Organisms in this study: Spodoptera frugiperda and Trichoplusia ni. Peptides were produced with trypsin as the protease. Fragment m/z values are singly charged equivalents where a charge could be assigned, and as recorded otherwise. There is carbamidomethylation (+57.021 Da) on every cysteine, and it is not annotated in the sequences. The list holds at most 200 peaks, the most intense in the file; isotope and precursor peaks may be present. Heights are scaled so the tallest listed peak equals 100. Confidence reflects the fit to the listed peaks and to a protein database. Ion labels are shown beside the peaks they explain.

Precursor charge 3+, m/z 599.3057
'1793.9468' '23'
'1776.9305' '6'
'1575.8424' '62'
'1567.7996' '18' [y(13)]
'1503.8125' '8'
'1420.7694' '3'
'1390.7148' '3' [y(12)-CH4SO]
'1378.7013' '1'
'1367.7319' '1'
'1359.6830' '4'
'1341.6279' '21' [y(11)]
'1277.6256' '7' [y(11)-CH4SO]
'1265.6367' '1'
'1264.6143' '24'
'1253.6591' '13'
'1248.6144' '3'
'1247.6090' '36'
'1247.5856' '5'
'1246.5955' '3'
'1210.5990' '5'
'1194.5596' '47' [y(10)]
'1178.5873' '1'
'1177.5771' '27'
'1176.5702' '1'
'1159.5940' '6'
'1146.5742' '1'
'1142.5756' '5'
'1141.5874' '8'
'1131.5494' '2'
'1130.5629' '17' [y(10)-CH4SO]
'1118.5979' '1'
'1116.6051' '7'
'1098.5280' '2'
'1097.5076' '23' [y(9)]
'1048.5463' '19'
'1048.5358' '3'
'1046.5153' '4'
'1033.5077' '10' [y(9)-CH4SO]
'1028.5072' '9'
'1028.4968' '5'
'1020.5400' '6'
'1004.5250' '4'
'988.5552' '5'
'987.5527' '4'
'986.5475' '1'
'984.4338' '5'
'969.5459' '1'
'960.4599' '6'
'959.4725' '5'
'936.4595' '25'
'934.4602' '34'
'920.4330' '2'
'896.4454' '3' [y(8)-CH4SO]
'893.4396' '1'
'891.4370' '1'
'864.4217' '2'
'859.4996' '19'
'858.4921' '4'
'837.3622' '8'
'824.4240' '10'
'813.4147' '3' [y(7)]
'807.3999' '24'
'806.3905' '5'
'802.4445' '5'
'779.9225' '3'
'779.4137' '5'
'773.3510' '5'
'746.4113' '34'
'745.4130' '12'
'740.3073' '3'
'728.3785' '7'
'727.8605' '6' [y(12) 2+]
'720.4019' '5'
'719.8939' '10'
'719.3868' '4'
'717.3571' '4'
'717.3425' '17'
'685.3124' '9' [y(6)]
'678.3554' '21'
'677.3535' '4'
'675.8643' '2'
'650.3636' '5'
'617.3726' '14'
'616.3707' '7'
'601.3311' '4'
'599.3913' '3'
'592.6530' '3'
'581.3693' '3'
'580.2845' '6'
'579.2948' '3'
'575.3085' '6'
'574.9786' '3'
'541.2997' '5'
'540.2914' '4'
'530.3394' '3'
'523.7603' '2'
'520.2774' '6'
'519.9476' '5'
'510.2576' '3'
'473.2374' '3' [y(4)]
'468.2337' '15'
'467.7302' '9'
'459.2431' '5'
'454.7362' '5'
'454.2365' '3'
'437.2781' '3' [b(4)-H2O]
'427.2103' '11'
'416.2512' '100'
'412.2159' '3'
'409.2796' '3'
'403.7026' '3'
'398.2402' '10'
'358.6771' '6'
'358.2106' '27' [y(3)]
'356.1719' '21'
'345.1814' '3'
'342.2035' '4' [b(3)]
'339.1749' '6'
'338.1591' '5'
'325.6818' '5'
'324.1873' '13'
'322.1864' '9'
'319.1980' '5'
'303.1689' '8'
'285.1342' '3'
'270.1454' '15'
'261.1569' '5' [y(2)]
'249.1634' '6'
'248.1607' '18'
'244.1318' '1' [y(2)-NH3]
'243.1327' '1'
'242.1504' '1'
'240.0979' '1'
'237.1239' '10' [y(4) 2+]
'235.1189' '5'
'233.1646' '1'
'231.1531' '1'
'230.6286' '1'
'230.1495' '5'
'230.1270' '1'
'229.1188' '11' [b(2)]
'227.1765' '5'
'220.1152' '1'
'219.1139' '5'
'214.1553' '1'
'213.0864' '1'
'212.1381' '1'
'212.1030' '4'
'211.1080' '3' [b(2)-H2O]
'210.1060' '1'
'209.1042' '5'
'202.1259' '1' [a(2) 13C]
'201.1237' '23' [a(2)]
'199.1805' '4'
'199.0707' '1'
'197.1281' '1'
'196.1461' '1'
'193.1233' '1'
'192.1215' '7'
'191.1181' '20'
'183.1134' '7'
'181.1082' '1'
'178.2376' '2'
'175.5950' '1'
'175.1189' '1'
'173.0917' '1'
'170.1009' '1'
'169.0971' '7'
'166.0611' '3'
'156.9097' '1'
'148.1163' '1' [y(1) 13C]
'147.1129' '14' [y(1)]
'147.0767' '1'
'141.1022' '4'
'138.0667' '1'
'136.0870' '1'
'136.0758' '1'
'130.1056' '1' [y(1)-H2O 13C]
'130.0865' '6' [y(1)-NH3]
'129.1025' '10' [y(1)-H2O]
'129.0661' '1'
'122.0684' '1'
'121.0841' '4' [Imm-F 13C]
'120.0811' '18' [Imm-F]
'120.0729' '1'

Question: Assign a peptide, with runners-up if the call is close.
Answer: EVLLFPHM[Oxidation]KPDDPNK, 0.99

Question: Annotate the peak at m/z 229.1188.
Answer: Assignment for m/z 229.1188: b(2), i.e. the first 2 residues (EV), charge 1+.